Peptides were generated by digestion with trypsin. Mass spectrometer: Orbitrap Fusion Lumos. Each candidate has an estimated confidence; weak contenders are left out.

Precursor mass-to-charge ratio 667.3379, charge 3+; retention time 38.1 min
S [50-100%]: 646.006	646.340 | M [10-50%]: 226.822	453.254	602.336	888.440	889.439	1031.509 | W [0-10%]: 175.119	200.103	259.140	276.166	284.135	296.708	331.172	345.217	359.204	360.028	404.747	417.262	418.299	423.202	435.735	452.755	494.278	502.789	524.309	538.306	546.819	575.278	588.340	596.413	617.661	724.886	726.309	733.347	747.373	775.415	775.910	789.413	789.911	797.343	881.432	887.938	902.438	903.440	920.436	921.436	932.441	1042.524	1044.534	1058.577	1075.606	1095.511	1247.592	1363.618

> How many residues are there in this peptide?
Residues: 15.

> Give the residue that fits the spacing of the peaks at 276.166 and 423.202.
A difference of 147.036 is observed; it matches methionine (M) with oxidation, residue mass 147.035.

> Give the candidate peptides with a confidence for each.
[TMTpro]-IRDTDVAQASSEM[Oxidation]TR
ID confidence: 0.99

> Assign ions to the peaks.
646.340	prec-CH4SO 3+ iso1
646.006	prec-CH4SO 3+
453.254	b_5 2+
1031.509	y_10-CH4SO
602.336	b_8 2+
733.347	y_7-CH4SO
175.119	y_1
359.204	y_3-CH4SO
345.217	b_3 2+
538.306	b_7 2+
932.441	y_9-CH4SO
789.911	b_12 2+ iso1
259.140	y_2-NH3
726.309	y_6
797.343	y_7
502.789	b_6 2+
1095.511	y_10
276.166	y_2
724.886	b_11 2+
789.413	b_12 2+
418.299	b_1
1247.592	y_12-CH4SO
1075.606	b_7
575.278	y_5-CH4SO
423.202	y_3
494.278	b_6-NH3 2+
1058.577	b_7-NH3

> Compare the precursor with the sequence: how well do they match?
The error is -2.3 ppm relative to the theoretical m/z of 667.3394.

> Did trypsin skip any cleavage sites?
Count: 1. Location: after R2.

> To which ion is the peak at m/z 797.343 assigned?
The signal at m/z 797.343 corresponds to y_7, namely the last 7 residues (ASSEMTR), charge 1+.